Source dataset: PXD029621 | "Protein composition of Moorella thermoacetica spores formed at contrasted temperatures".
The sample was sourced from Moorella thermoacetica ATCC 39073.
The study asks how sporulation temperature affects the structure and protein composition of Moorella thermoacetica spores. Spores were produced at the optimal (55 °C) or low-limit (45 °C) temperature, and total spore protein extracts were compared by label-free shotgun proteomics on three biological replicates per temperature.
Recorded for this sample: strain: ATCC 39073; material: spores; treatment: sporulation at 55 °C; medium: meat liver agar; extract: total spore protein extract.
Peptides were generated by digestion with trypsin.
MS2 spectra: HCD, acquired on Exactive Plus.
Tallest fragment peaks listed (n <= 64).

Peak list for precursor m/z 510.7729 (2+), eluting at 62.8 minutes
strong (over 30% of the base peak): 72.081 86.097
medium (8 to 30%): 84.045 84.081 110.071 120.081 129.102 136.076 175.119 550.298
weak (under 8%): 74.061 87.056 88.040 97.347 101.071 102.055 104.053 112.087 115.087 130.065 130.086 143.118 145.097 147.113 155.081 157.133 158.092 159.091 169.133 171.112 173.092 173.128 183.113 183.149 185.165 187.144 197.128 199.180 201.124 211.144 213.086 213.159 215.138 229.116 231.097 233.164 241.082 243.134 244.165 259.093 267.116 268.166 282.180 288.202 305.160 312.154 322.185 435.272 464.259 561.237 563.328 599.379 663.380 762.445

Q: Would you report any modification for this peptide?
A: Nope.

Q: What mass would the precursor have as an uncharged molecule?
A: 1019.531 Da, from (m/z − 1.00728) × 2.

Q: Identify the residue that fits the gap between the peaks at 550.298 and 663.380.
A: The observed gap, 113.082, agrees with the residue mass of leucine or isoleucine (L/I), 113.084.

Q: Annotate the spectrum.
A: 175.12 [y1], 322.19 [y2], 435.27 [y3], 550.30 [y4], 663.38 [y5], 762.45 [y6], 259.09 [b2], 158.09 [y1-NH3], 305.16 [y2-NH3], 241.08 [b2-H2O], 102.06 [a1], 231.10 [a2], 185.17 [int VL-CO], 201.12 [int EV-CO], 213.16 [int VL], 229.12 [int EV], 72.08 [imm(V)], 84.05 [imm(E-H2O)], 86.10 [imm(L/I)], 88.04 [imm(D)], 112.09 [imm(R-NH3)], 120.08 [imm(F)]

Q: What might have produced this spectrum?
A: EEVLDIFR
Probability: 99%
Next best: none

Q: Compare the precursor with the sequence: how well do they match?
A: The m/z calculates to 510.7717, so the error is +2.4 ppm.

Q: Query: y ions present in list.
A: y1, y2, y3, y4, y5 and y6.

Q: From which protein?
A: Orotate phosphoribosyltransferase (pyrE, Q2RGM1), residues 5 to 12; it is shared, with other genes numbering 2.